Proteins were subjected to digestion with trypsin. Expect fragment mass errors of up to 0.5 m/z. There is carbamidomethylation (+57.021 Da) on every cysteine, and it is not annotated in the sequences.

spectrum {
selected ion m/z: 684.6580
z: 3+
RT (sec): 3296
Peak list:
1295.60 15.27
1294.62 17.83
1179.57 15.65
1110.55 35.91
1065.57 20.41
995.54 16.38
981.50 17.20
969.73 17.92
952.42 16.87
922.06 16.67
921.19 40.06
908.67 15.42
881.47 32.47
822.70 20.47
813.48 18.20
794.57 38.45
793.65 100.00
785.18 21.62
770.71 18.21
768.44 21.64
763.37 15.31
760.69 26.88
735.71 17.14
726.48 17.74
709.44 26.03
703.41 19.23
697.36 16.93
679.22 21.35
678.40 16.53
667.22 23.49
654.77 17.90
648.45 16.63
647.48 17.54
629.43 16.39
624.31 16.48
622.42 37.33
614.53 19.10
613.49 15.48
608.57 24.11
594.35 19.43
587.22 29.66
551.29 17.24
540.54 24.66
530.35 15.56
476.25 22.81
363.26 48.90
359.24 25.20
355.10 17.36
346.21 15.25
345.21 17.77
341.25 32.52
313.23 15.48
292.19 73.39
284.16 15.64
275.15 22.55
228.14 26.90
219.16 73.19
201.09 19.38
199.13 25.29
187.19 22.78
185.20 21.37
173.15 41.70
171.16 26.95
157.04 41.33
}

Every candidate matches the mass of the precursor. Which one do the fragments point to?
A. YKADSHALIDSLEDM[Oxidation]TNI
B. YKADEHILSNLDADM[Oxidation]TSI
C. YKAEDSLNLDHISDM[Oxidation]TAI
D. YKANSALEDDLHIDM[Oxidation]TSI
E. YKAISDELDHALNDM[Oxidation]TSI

The answer is YKAISDELDHALNDM[Oxidation]TSI, option E. In terms of matched b and y ions, the counts are 2 for A, 8 for B, 3 for C, 8 for D and 10 for E.

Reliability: very strong, 99%
Annotation: y2 219.16; b2 292.19; b3 363.26; b4 476.25; b6 678.40; b10++ 587.22; b11++ 622.42; b14++ 793.65; y2-H2O 201.09; b2-NH3 275.15; b3-H2O 345.21; b11-H2O++ 613.49; b16-H2O++ 908.67